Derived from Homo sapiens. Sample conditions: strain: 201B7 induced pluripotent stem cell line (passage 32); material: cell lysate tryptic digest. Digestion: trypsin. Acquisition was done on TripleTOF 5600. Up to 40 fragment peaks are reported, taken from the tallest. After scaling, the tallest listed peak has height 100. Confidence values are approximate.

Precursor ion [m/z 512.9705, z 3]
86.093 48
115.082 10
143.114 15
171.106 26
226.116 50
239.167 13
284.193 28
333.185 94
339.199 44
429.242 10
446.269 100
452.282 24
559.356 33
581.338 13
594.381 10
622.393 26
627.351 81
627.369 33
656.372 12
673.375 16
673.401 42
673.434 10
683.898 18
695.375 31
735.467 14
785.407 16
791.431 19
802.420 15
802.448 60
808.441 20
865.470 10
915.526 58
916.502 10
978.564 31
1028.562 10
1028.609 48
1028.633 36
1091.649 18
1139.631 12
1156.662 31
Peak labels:
m/z 446.269: y4
m/z 333.185: y3
m/z 802.448: y7
m/z 915.526: y8
m/z 1028.609: y9
m/z 673.401: y6
m/z 559.356: y5
m/z 627.369: y11^2+
m/z 1156.662: y10
m/z 978.564: b9
m/z 695.375: internal-PQILEN
m/z 284.193: b3
m/z 622.393: b6
m/z 683.898: y12^2+
m/z 1091.649: b10
m/z 785.407: y7-NH3
m/z 735.467: b7
m/z 656.372: y6-NH3
m/z 1139.631: y10-NH3
m/z 429.242: y4-NH3
Putative peptide: GLLPQILENLLSAR (confidence 99%)
Precursor mass error: -9.0 ppm; Cleavages seen: 10 of 13; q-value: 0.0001; Protein's organism: Homo sapiens; Precursor neutral mass: 1535.890 Da; Order taken from the database: G1-L2, S12-R14